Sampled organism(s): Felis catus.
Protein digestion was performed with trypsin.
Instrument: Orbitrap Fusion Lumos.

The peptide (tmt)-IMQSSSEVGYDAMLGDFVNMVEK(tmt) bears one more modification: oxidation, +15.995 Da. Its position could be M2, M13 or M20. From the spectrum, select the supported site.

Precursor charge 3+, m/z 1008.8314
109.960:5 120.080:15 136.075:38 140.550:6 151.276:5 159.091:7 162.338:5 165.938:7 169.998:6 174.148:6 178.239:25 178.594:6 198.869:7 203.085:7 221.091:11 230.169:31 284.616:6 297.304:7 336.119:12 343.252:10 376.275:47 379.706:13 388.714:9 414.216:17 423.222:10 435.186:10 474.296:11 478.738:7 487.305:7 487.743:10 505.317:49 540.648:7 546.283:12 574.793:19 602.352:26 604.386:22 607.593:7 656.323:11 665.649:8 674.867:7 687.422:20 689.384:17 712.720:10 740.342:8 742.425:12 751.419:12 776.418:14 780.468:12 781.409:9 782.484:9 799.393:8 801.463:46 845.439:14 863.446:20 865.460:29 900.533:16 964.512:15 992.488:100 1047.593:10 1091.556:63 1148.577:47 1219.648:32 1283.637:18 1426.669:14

The site is M20, that is, (tmt)-IMQSSSEVGYDAMLGDFVNM(ox)VEK(tmt). y4 at 751.419, y5 at 865.460 and y9 at 1283.637 can be explained by M20 but not by M13. Modification at M20 explains b7 at 992.488, b8 at 1091.556 and b9 at 1148.577; modification at M2 does not.

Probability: 99%
Peak identities: 120.080: Imm-F, 136.075: Imm-Y, 203.085: AM internal, 221.091: GY internal, 230.169: cleaved tag, 336.119: GYD internal, 343.252: b1, 376.275: y1, 435.186: VGYD internal, 474.296: b2, 487.305: y2-H2O, 505.317: y2, 602.352: b3, 604.386: y3, 687.422: y4-CH4SO, 689.384: b4, 751.419: y4, 776.418: b5, 801.463: y5-CH4SO, 845.439: b6-H2O, 863.446: b6, 865.460: y5, 900.533: y6-CH4SO, 992.488: b7, 1091.556: b8, 1148.577: b9, 1219.648: y9-CH4SO, 1283.637: y9, 1426.669: b11